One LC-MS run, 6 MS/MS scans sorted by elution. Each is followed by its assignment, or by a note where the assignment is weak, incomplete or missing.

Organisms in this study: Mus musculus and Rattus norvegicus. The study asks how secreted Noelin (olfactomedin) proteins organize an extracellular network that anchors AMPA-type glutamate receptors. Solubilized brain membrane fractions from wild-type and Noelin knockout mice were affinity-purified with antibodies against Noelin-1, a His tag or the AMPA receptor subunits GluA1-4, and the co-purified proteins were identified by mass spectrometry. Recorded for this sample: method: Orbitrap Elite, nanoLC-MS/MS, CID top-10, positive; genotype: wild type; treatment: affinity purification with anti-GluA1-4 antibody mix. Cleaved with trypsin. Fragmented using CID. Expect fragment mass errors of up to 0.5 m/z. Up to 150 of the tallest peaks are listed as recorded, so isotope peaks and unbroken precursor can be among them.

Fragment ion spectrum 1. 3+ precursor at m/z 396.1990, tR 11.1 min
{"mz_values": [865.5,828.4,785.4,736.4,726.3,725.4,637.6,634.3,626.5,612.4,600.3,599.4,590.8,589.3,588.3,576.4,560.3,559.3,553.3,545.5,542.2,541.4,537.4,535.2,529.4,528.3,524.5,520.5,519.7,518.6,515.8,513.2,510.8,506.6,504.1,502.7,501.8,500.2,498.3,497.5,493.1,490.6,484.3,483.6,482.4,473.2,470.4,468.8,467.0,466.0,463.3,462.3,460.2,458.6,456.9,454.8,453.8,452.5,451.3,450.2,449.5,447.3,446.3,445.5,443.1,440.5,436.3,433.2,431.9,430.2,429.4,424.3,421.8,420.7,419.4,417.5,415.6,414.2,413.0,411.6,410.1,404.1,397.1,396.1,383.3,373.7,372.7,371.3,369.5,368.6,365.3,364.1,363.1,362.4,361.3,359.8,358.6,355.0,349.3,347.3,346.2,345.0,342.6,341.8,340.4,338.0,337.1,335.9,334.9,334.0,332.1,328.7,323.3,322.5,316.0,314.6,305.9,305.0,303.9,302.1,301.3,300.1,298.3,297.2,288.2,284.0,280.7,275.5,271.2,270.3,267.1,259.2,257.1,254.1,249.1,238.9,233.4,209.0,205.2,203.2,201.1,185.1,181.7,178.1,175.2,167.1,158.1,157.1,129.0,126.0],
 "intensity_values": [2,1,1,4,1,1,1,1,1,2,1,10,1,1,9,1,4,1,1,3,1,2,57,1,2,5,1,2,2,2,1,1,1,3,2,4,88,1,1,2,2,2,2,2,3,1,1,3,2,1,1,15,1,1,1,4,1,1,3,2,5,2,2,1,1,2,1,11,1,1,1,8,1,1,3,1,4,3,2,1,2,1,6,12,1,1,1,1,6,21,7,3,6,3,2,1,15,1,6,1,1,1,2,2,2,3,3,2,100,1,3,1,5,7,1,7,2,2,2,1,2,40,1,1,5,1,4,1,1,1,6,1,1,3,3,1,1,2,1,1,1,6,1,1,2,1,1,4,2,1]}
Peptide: LAHEHHC(pam)LR
Match probability: 90%
Modifications: propionamide on C7
Calculated mass: 1185.5825 Da
Residues whose order the peaks leave open: H3-E4
Peak labels: 175.2 is y1+ +R | 288.2 is y2+ +L | 462.3 is y3+ +C(pam) | 599.4 is y4+ +H | 300.1 is y4++ | 736.4 is y5+ +H | 368.6 is y5++ | 501.8 is y7++ +HE | 334.9 is y7+++ | 537.4 is y8++ +A | 358.6 is y8+++ | 185.1 is b2+ +LA | 451.3 is b4+ +HE | 588.3 is b5+ +H | 424.3 is y6-H2O++ | 433.2 is y6++ or b4-H2O+ | 463.3 is y3+ M+1 | 589.3 is b5+ M+1 | 600.3 is y4+ M+1

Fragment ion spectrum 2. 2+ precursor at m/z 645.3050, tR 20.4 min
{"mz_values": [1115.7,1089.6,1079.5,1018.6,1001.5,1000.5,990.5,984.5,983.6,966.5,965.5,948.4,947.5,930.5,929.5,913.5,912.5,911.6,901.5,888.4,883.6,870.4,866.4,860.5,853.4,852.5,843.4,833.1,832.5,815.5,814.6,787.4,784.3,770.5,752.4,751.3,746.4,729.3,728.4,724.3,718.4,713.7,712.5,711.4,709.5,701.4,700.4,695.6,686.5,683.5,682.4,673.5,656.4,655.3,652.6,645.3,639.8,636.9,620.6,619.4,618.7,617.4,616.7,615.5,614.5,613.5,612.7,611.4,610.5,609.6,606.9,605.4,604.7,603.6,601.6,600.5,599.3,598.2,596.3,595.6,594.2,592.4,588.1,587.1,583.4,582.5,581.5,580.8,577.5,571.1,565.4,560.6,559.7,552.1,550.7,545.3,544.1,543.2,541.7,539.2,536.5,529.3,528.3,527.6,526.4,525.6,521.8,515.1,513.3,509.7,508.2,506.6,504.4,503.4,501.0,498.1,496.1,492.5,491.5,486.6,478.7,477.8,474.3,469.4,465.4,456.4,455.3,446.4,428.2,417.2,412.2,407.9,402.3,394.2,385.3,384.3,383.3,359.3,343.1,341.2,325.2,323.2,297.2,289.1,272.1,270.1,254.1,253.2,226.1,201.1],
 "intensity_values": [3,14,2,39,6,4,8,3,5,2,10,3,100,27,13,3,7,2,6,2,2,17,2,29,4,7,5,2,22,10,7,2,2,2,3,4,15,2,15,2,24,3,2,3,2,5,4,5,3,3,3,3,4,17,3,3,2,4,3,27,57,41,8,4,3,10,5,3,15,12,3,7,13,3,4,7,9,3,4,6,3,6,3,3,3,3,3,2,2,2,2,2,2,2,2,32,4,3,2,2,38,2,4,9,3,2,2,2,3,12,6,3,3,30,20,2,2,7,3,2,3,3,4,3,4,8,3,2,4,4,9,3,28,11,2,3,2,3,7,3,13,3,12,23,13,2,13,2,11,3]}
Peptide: EAAASNT(fo)NTLNR
Match probability: 70%
Close rivals: EAAAS(fo)NTNTLNR, probability 15%
Peak labels (top candidate): 289.1 is y2+ +NR | 402.3 is y3+ +L | 503.4 is y4+ +T | 617.4 is y5+ +N | 746.4 is y6+ +T(fo) | 860.5 is y7+ +N | 947.5 is y8+ +S | 1018.6 is y9+ +A | 1089.6 is y10+ +A | 545.3 is y10++ | 201.1 is b2+ +EA | 272.1 is b3+ +A | 343.1 is b4+ +A | 787.4 is b8+ | 888.4 is b9+ +T | 384.3 is y3-H2O+ | 599.3 is y5-H2O+ | 728.4 is y6-H2O+ | 843.4 is y7-NH3+ | 929.5 is y8-H2O+ | 930.5 is y8-NH3+ | 1000.5 is y9-H2O+ | 536.5 is y10-H2O++ | 254.1 is b3-H2O+ | 325.2 is b4-H2O+ | 412.2 is b5-H2O+ | 655.3 is b7-H2O+ | 870.4 is b9-H2O+ | 504.4 is y4+ M+1 | 729.3 is y6-H2O+ M+1 | 948.4 is y8+ M+1

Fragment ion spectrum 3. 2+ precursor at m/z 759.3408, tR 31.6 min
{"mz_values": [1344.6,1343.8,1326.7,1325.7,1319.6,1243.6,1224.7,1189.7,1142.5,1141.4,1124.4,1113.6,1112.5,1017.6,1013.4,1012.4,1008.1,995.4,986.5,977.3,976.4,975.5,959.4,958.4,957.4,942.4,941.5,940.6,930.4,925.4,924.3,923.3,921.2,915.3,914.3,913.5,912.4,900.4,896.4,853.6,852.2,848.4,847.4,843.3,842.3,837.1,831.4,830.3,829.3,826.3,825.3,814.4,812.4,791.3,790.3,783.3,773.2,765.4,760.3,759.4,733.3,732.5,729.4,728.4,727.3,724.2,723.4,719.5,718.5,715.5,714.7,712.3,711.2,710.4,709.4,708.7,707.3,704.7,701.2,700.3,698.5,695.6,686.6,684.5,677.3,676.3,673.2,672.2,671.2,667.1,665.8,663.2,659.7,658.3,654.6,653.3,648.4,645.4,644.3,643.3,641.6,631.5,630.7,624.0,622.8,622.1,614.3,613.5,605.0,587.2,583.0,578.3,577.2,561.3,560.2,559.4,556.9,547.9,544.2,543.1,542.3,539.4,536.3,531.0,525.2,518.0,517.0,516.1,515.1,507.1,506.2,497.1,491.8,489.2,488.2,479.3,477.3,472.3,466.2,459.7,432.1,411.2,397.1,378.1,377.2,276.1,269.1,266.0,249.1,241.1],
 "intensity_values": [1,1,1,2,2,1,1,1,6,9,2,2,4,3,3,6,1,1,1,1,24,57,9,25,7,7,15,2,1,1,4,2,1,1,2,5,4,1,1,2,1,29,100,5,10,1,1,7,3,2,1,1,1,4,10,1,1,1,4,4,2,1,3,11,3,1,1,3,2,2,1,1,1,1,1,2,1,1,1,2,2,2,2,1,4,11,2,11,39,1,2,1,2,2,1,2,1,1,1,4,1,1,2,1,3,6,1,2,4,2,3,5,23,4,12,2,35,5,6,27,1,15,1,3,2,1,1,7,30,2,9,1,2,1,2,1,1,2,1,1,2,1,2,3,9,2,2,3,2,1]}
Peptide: Q(-nh3)YMHQGNVAETTR
Match probability: 70%
Peak labels: 377.2 is y3+ +TTR | 506.2 is y4+ +E | 577.2 is y5+ +A | 676.3 is y6+ +V | 790.3 is y7+ +N | 847.4 is y8+ +G | 975.5 is y9+ +Q | 1112.5 is y10+ +H | 556.9 is y10++ | 543.1 is b4+ | 671.2 is b5+ +Q | 728.4 is b6+ +G | 842.3 is b7+ +N | 941.5 is b8+ +V | 1012.4 is b9+ +A | 1141.4 is b10+ +E | 560.2 is y5-NH3+ | 829.3 is y8-H2O+ | 830.3 is y8-NH3+ | 957.4 is y9-H2O+ | 958.4 is y9-NH3+ | 525.2 is b4-H2O+ | 653.3 is b5-H2O+ | 924.3 is b8-NH3+ | 515.1 is a4+ | 507.1 is y4+ M+1 | 544.2 is b4+ M+1 | 561.3 is y5-NH3+ M+1 | 578.3 is y5+ M+1 | 672.2 is b5+ M+1 | 677.3 is y6+ M+1 | 729.4 is b6+ M+1 | 791.3 is y7+ M+1 | 831.4 is y8-NH3+ M+1 | 843.3 is b7+ M+1 | 848.4 is y8+ M+1 | 925.4 is b8-NH3+ M+1 | 942.4 is b8+ M+1 | 959.4 is y9-NH3+ M+1 | 976.4 is y9+ M+1 | 1013.4 is b9+ M+1 | 1113.6 is y10+ M+1 | 1142.5 is b10+ M+1

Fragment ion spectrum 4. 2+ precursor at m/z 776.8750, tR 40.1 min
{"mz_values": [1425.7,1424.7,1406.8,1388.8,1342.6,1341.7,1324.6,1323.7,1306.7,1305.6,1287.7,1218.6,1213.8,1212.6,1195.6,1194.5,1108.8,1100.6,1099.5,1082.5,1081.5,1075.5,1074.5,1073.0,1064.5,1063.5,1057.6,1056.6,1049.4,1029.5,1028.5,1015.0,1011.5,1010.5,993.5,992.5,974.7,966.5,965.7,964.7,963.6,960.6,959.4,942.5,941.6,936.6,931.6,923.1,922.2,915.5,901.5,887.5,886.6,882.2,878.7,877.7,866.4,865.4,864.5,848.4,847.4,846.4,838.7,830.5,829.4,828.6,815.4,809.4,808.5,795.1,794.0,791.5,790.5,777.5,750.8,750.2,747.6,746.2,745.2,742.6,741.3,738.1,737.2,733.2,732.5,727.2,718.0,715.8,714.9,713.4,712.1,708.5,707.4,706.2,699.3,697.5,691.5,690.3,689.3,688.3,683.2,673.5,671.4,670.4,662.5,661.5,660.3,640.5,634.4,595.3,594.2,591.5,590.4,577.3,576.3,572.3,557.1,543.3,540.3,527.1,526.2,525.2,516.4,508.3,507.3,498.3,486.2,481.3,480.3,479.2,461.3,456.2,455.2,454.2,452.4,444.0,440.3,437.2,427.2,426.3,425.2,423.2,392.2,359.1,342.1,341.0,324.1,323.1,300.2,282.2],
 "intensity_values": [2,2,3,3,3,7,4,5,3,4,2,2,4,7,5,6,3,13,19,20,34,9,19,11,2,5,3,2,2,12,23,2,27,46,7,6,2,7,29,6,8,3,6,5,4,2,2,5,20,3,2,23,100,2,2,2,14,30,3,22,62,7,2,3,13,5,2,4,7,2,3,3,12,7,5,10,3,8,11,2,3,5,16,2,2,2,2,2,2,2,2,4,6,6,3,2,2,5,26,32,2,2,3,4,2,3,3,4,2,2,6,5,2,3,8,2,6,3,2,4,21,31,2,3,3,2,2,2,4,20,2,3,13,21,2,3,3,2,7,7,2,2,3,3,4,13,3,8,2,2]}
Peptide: QTEIAYGT(-h2o)LDSGSTK
Match probability: 75%
Close rivals: QT(-h2o)EIAYGTLDSGSTK, probability 5%
Peak labels (top candidate): 392.2 is y4+ | 479.2 is y5+ +S | 594.2 is y6+ +D | 790.5 is y8+ +T(-h2o)L | 847.4 is y9+ +G | 1010.5 is y10+ +Y | 1081.5 is y11+ +A | 1194.5 is y12+ +I | 1323.7 is y13+ +E | 1424.7 is y14+ +T | 359.1 is b3+ +QTE | 543.3 is b5+ +IA | 846.4 is b8+ +YGT(-h2o) | 959.4 is b9+ +L | 1074.5 is b10+ +D | 1218.6 is b12+ +SG | 461.3 is y5-H2O+ | 576.3 is y6-H2O+ | 992.5 is y10-H2O+ | 993.5 is y10-NH3+ | 1063.5 is y11-H2O+ | 341.0 is b3-H2O+ | 454.2 is b4-H2O+ | 525.2 is b5-H2O+ | 688.3 is b6-H2O+ | 942.5 is b9-NH3+ | 829.4 is y9-H2O+ or b8-NH3+ | 480.3 is y5+ M+1 | 595.3 is y6+ M+1 | 791.5 is y8+ M+1 | 848.4 is y9+ M+1 | 1011.5 is y10+ M+1 | 1075.5 is b10+ M+1 | 1082.5 is y11+ M+1 | 1324.6 is y13+ M+1 | 1425.7 is y14+ M+1

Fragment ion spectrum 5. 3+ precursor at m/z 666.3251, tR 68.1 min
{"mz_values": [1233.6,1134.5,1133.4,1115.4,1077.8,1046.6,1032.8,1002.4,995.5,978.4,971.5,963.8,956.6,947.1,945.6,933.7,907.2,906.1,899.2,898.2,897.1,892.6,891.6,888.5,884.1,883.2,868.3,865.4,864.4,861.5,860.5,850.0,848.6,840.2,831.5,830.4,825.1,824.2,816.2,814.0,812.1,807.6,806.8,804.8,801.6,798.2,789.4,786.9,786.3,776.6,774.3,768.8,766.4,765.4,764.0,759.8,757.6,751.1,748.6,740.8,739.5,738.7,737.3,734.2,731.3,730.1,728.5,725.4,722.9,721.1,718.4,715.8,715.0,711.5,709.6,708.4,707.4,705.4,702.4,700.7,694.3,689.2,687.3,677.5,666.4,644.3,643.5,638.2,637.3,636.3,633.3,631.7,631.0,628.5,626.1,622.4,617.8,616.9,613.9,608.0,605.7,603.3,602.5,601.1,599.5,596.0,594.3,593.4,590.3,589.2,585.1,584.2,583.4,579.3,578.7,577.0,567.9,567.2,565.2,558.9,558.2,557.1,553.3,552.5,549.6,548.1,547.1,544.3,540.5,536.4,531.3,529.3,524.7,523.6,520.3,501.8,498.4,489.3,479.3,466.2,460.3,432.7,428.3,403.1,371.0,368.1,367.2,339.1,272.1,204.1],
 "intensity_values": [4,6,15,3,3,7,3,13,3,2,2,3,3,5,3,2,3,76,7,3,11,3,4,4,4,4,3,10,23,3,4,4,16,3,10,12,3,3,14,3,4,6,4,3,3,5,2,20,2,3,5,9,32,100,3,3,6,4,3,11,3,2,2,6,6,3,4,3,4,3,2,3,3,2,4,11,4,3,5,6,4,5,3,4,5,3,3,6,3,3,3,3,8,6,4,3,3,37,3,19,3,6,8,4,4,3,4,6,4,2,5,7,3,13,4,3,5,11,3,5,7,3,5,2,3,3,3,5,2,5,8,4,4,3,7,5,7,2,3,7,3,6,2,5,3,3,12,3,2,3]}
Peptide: DADTKIWN(deam)GMVGELVYGK
Match probability: 95%
Modifications: deamidation on N8
Calculated mass: 1995.9612 Da
Residues whose order the peaks leave open: D1-A2, I6-W7, N8-G9, G17-K18
Peak labels: 204.1 is y2+ +GK | 367.2 is y3+ +Y | 466.2 is y4+ +V | 579.3 is y5+ +L | 708.4 is y6+ +E | 765.4 is y7+ +G | 864.4 is y8+ +V | 995.5 is y9+ +M | 848.6 is y15++ | 906.1 is y16++ +D | 403.1 is b4+ | 531.3 is b5+ +K | 830.4 is b7+ +IW | 1002.4 is b9+ +N(deam)G | 1133.4 is b10+ +M | 567.2 is b10++ | 616.9 is b11++ +V | 816.2 is b15++ | 608.0 is b11-H2O++ | 897.1 is y16-H2O++ or b16++ | 368.1 is y3+ M+1 | 709.6 is y6+ M+1 | 865.4 is y8+ M+1 | 1134.5 is b10+ M+1

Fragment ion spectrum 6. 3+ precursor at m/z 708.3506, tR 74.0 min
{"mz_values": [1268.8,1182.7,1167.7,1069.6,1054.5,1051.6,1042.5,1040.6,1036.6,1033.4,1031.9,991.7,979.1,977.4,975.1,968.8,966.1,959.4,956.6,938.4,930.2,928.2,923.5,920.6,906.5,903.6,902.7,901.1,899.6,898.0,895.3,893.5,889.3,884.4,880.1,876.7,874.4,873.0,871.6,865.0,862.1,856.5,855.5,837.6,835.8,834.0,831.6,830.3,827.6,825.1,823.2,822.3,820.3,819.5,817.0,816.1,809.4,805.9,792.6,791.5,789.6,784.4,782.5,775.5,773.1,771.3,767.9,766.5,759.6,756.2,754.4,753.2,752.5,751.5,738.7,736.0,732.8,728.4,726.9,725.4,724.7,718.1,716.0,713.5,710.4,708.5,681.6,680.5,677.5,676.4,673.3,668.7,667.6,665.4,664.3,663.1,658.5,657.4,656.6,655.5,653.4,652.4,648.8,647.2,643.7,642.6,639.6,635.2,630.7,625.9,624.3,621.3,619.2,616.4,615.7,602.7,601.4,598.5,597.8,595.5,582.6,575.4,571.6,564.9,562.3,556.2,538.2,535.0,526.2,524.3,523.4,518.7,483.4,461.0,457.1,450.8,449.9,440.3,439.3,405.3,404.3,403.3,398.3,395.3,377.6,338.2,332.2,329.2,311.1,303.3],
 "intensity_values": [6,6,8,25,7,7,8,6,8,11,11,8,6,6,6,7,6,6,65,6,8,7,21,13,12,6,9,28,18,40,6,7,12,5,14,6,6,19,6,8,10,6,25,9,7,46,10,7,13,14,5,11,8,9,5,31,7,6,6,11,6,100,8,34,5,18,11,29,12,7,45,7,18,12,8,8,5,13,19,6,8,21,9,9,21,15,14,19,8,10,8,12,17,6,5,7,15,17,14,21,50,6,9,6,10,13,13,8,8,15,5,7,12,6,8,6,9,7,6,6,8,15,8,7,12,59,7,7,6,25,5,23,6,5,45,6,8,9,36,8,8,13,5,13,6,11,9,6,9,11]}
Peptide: (fo)-NWQVTAVNILTTTEEGYR
Match probability: 90%
Modifications: formylation on the N-terminus
Calculated mass: 2122.0331 Da
Residues whose order the peaks leave open: N1-W2
Peak labels: 338.2 is y2+ +YR | 395.3 is y3+ +G | 524.3 is y4+ +E | 653.4 is y5+ +E | 754.4 is y6+ +T | 855.5 is y7+ +T | 956.6 is y8+ +T | 1069.6 is y9+ +L | 1182.7 is y10+ +I | 784.4 is y14++ | 834.0 is y15++ +V | 898.0 is y16++ +Q | 329.2 is b2+ +(fo)-NW | 556.2 is b4+ +QV | 657.4 is b5+ +T | 728.4 is b6+ +A | 827.6 is b7+ +V | 1054.5 is b9+ +NI | 1167.7 is b10+ +L | 1268.8 is b11+ +T | 635.2 is b11++ | 736.0 is b13++ +TT | 865.0 is b15++ +EE | 893.5 is b16++ +G | 975.1 is b17++ +Y | 775.5 is y14-H2O++ | 439.3 is b3-H2O+ | 710.4 is b6-H2O+ | 923.5 is b8-H2O+ | 1036.6 is b9-H2O+ | 856.5 is y7+ M+1